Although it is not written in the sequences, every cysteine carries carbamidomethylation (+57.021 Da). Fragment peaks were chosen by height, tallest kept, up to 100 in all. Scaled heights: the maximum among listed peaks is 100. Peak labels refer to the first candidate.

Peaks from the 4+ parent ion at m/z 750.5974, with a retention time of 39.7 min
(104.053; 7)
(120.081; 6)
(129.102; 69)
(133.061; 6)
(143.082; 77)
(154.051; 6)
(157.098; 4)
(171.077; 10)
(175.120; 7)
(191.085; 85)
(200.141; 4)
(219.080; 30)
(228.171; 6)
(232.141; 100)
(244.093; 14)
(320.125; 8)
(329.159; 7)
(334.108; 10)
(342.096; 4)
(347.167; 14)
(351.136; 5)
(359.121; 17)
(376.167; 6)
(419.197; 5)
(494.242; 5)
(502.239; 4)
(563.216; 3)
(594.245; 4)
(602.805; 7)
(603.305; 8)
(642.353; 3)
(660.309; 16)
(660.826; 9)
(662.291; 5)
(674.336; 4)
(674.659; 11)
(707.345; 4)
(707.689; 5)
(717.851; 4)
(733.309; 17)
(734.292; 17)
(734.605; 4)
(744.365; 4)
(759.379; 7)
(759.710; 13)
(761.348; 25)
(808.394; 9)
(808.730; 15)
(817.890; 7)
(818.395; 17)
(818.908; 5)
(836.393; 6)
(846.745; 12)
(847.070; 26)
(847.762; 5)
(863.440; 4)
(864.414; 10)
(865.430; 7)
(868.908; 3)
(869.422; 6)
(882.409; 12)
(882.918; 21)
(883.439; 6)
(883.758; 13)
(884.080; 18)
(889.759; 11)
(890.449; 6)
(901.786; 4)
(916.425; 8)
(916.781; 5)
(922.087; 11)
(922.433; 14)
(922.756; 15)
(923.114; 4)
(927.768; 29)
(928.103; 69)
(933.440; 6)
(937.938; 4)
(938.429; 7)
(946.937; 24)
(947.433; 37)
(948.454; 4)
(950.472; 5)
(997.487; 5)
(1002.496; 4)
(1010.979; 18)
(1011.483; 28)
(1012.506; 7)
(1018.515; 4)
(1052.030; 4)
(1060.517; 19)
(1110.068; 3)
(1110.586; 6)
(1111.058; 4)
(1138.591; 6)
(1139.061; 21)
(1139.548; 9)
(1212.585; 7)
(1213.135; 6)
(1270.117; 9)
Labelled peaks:
y1+: 175.120
y2+: 232.141
y10++: 602.805
y11++: 660.309
y13++: 761.348
y14++: 817.890
y15++: 882.409
y16++: 946.937
y17++: 1010.979
y18++: 1060.517
y18+++: 707.345
y20+++: 759.379
y21+++: 808.394
y22+++: 846.745
y24+++: 927.768
b2+: 219.080
b3+: 334.108
y3-NH3+: 329.159
y6-NH3+: 733.309
y8-NH3+: 1002.496
y16-H2O++: 937.938
y16-NH3++: 938.429
a2+: 191.085
int DFG: 320.125
int DQD: 359.121
M immonium: 104.053
F immonium: 120.081
y10++ 13C: 603.305
y20+++ 13C: 759.710
y21+++ 13C: 808.730
y15++ 13C: 882.918
y24+++ 13C: 928.103
y16++ 13C: 947.433
y17++ 13C: 1011.483
Top candidate: SMDQDFGVVKEEISDDNARLPCFNGR
Reliability: very strong, 99%
Modified residues: only the fixed ones; Elemental formula: C125H195N37O45S2; Theoretical neutral mass: 2998.3549 Da; Cleavages seen: 15 of 25; Protein's organism: Homo sapiens; Precursor neutral mass: 2998.360 Da; Residues whose order the peaks leave open: S1-M2, G7-V8, S14-D15, N17-N24

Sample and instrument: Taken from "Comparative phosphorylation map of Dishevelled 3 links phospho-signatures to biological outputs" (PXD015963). Sample: Homo sapiens. For digestion, trypsin was used. Acquired on LTQ Orbitrap Elite with HCD.